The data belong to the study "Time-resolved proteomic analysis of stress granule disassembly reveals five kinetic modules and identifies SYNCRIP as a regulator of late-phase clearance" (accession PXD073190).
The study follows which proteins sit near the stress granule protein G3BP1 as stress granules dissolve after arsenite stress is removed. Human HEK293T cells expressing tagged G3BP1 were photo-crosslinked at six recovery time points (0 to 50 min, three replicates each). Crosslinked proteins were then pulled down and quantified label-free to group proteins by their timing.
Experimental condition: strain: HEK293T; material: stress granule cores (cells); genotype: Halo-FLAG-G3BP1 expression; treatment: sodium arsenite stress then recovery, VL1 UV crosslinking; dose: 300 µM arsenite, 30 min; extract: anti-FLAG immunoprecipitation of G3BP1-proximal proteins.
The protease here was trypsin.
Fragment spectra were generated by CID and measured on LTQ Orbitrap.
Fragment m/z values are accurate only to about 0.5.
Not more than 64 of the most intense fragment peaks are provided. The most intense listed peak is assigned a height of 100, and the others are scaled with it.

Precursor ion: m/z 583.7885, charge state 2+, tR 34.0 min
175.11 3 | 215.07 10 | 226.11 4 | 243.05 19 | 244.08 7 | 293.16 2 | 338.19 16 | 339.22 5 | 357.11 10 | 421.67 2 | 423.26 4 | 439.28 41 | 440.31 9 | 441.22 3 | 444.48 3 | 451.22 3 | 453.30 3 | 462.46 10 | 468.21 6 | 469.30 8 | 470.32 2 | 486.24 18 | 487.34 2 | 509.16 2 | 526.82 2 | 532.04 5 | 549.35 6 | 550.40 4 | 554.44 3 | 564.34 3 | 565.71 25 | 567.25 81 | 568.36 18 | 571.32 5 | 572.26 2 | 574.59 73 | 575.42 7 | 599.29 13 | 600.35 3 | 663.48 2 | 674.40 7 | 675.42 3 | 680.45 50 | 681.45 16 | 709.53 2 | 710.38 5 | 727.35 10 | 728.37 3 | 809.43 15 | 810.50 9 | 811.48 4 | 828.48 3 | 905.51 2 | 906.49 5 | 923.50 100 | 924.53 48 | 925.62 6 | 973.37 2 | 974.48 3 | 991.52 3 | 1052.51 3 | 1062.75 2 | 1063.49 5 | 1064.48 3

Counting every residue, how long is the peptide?
9 residues.

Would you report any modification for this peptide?
Modifications to report: none.

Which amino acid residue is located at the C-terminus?
R = arginine.

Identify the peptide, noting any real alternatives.
LDKELDDYR
Probability correct: 99%
Next best: n/a

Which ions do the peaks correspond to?
175.11 -> y1, 338.19 -> y2, 357.11 -> b3, 453.30 -> y3, 468.21 -> b4-18, 469.30 -> b4-17, 470.32 -> b4-17 iso1, 486.24 -> b4, 487.34 -> b4 iso1, 571.32 -> a5, 574.59 -> precursor-18^2+, 599.29 -> b5, 600.35 -> b5 iso1, 974.48 -> b8-18

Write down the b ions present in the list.
b3, b4 and b5.

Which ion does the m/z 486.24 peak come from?
At m/z 486.24 the ion is b4, which denotes the first 4 residues (LDKE), charge 1+.

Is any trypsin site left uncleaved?
The sequence shows 1: after K3.